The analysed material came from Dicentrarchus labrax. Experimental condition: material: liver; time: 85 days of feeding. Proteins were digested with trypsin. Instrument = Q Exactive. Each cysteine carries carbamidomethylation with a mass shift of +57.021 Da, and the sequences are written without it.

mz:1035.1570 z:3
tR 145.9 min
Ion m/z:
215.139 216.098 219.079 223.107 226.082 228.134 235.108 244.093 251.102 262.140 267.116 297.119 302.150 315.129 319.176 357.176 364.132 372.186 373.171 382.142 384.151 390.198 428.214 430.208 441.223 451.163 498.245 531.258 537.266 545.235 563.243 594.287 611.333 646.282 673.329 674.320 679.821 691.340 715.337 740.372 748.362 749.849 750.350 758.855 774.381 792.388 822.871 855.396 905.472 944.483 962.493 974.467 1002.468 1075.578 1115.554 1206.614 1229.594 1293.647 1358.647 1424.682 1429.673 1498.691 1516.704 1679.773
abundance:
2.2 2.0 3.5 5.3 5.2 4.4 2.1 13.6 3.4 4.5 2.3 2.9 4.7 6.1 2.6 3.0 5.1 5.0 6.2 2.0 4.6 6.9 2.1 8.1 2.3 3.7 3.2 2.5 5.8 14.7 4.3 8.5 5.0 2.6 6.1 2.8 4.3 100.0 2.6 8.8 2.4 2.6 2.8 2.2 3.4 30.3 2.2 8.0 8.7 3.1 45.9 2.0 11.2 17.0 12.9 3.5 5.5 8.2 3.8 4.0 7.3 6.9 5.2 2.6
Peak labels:
mz,ion
262.140,y2
390.198,y3
537.266,y4
594.287,y5
691.340,y6
792.388,y7
905.472,y8
962.493,y9
1075.578,y10
1206.614,y11
1293.647,y12
1424.682,y13
441.223,b4
498.245,b5
611.333,b6
740.372,b7
855.396,b8
1002.468,b9
1115.554,b10
1229.594,b11
1358.647,b12
679.821,b12^2+
1429.673,b13
715.337,b13^2+
1516.704,b14
758.855,b14^2+
1679.773,b15
372.186,y3-H2O
373.171,y3-NH3
673.329,y6-H2O
674.320,y6-NH3
774.381,y7-H2O
944.483,y9-H2O
1498.691,b14-H2O
749.849,b14-H2O^2+
750.350,b14-NH3^2+
974.467,a9
215.139,internal LT
216.098,internal NE-CO
219.079,internal MS
223.107,internal SY-CO
226.082,internal NE-H2O
228.134,internal IN
244.093,internal NE
251.102,internal SY
297.119,internal NEA-H2O
302.150,internal PGF
315.129,internal NEA
357.176,internal INE
364.132,internal SYM-H2O
382.142,internal SYM
428.214,internal INEA
430.208,internal PGFQ
545.235,internal PGFQD
Suggested sequence: GVFHGIEN[Deamidated]FINEASYMSMLGLTPGFQDK
Match confidence: 99%
Chemical formula: C140H207N33O43S2; Bonds covered: 23 of 27; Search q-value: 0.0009